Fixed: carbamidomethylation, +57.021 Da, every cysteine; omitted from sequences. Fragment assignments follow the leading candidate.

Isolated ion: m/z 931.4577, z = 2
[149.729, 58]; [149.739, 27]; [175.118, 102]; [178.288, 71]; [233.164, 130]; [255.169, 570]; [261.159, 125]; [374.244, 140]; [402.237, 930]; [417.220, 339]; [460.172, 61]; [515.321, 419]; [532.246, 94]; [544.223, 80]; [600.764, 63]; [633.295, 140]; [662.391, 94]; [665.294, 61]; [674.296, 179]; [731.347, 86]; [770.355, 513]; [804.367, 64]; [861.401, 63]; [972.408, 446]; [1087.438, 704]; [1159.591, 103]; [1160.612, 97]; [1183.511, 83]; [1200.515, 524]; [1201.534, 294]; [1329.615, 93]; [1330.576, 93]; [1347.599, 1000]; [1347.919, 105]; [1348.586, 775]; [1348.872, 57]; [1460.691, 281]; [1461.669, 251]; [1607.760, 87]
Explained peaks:
175.118: y1 +R
417.220: y3 +NQ
532.246: y4 +D
633.295: y5 +T
770.355: y6 +H
972.408: y8 +SD
1087.438: y9 +D
544.223: y9^2+
1200.515: y10 +I
600.764: y10^2+
1347.599: y11 +F
674.296: y11^2+
1460.691: y12 +I
1607.760: y13 +F
804.367: y13^2+
255.169: b2 +[+27.9949]-IL
402.237: b3 +F
515.321: b4 +I
662.391: b5 +F
1330.576: y11-17
665.294: y11-18^2+
374.244: a3
233.164: int(LF-28)
261.159: int(LF)
Sequences that fit:
* [+27.9949]-ILFIFIDSDHTDNQR - 90%
Mods: formylation on the N-terminus | Elemental formula: C83H124N22O27 | Error: +0.1 ppm | Bonds covered: 11 of 14 | Protein match: Protein disulfide-isomerase (P4hb, P09103) | Residues: 288-302 | Neutral mass: 1860.901 Da

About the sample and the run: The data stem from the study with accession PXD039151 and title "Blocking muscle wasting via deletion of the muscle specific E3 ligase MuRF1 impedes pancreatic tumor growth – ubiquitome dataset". The sample was obtained from Mus musculus. Conditions of this sample: material: tibialis anterior muscle (pooled); extract: diGly (K-ε-GG) ubiquitin remnant peptide enrichment. Digestion: trypsin. Precursors were fragmented using HCD; instrument: Orbitrap Fusion Lumos.